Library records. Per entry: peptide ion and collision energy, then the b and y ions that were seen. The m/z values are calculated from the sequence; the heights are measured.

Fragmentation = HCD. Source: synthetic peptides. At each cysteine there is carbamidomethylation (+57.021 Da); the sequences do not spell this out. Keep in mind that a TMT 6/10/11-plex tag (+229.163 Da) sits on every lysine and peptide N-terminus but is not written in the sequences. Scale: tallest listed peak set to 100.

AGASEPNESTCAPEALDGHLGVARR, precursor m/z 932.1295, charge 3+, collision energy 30
175.1190   12.0 <y1> | 301.2073   6.0 <b1> |
358.2288   3.0 <b2> | 429.2659   5.0 <b3> |
433.2594   100.0 <y8(2+)> | 516.2979   3.0 <b4> |
558.3470   2.0 <y5> | 582.8334   9.0 <y11(2+)> |
645.3405   22.0 <b5> | 695.8811   5.0 <y13(2+)> |
731.3997   3.0 <y14(2+)> | 856.4362   4.0 <b7> |
865.5115   7.0 <y8> | 905.4548   8.0 <y17(2+)> |
985.4788   7.0 <b8> | 1072.5109   2.0 <b9> |
1075.5240   8.0 <y20(2+)> | 1164.6597   2.0 <y11> |
1173.5585   2.0 <b10> | 1183.5613   4.0 <y22(2+)> |
1247.5906   4.0 <y24(2+)> | 1310.6348   6.0 <b24(2+)> |
1333.5891   3.0 <b11> | 1404.6262   7.0 <b12> |
1929.8698   5.0 <b17>

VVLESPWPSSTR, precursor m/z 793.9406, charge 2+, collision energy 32
175.1190   28.0 <y1> | 276.1666   6.0 <y2> |
329.2386   100.0 <b1> | 363.1987   4.0 <y3> |
428.3070   79.0 <b2> | 450.2307   3.0 <y4> |
541.3911   43.0 <b3> | 547.2834   29.0 <y5> |
670.4337   70.0 <b4> | 733.3628   4.0 <y6> |
757.4657   61.0 <b5> | 830.4155   48.0 <y7> |
854.5185   4.0 <b6> | 917.4476   85.0 <y8> |
1040.5978   49.0 <b7> | 1046.4901   44.0 <y9> |
1159.5742   64.0 <y10> | 1224.6826   3.0 <b9> |
1258.6426   100.0 <y11> | 1311.7146   3.0 <b10> |
1412.7623   11.0 <b11>

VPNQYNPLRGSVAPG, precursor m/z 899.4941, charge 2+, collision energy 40
173.0921   51.0 <y2> | 244.1292   9.0 <y3> |
329.2386   100.0 <b1> | 540.3343   7.0 <b3> |
643.3522   6.0 <y7> | 656.3722   3.0 <b9(2+)> |
668.3929   14.0 <b4> | 728.3989   6.0 <b11(2+)> |
777.9331   4.0 <b12(2+)> | 813.4517   2.0 <b13(2+)> |
831.4562   9.0 <b5> | 853.4890   22.0 <y9> |
945.4991   20.0 <b6> | 967.5320   11.0 <y10> |
1130.5953   10.0 <y11> | 1258.6538   6.0 <y12> |
1372.6968   6.0 <y13> | 1469.7495   69.0 <y14>

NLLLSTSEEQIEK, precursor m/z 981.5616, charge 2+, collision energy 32
344.2131   58.0 <b1> | 376.2757   76.0 <y1> |
457.2972   76.0 <b2> | 505.3183   40.0 <y2> |
570.3813   100.0 <b3> | 618.4024   21.0 <y3> |
683.4653   66.0 <b4> | 746.4610   22.0 <y4> |
770.4974   28.0 <b5> | 871.5450   13.0 <b6> |
875.5035   18.0 <y5> | 958.5771   10.0 <b7> |
1004.5461   10.0 <y6> | 1087.6196   12.0 <b8> |
1091.5781   25.0 <y7> | 1192.6259   22.0 <y8> |
1216.6622   16.0 <b9> | 1279.6578   58.0 <y9> |
1344.7208   17.0 <b10> | 1392.7419   39.0 <y10> |
1457.8049   11.0 <b11> | 1505.8260   21.0 <y11> |
1586.8475   11.0 <b12> | 1618.9100   9.0 <y12>

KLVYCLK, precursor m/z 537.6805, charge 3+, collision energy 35
294.2177   35.0 <b1(2+)> | 325.1989   3.0 <y3(2+)> |
350.7597   76.0 <b2(2+)> | 376.2757   52.0 <y1> |
400.2939   100.0 <b3(2+)> | 481.8256   35.0 <b4(2+)> |
489.3598   32.0 <y2> | 561.8409   29.0 <b5(2+)> |
587.4281   12.0 <b1> | 618.3829   18.0 <b6(2+)> |
649.3904   52.0 <y3> | 700.5121   11.0 <b2> |
799.5806   11.0 <b3> | 812.4538   79.0 <y4> |
911.5222   25.0 <y5> | 962.6439   6.0 <b4> |
1024.6062   16.0 <y6> | 1122.6746   8.0 <b5> |
1235.7587   5.0 <b6>